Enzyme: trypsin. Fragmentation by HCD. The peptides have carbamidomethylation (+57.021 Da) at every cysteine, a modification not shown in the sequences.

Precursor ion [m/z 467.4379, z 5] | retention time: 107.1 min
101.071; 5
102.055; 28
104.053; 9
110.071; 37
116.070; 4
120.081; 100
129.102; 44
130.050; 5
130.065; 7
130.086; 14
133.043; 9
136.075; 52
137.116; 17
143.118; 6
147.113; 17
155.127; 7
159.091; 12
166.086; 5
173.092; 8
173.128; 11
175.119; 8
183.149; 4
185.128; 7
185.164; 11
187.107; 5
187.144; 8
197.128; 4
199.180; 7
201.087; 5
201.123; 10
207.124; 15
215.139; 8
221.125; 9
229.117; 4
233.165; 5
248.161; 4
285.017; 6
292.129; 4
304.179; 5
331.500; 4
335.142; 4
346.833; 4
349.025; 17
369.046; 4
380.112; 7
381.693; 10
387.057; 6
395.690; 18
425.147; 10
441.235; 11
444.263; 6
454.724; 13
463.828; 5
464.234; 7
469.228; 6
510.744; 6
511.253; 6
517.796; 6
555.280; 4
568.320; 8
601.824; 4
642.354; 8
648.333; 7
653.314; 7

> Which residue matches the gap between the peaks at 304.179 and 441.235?
The two peaks differ by 137.056; this matches histidine (H), residue mass 137.059.

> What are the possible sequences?
RFHPDHFTCTFCLRPLTK, 0.99

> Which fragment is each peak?
120.081 -> imm(F); 129.102 -> y1-H2O; 110.071 -> imm(H); 395.690 -> b6++; 147.113 -> y1; 130.086 -> y1-NH3; 441.235 -> b3; 133.043 -> imm(C(cam)); 221.125 -> b3++; 568.320 -> y9++; 648.333 -> y10++; 653.314 -> b5; 444.263 -> y7++; 510.744 -> b8-H2O++; 517.796 -> y8++; 469.228 -> b7++; 304.179 -> b2; 463.828 -> p-H2O^5; 346.833 -> b8+++; 116.070 -> y2-NH3++; 248.161 -> y2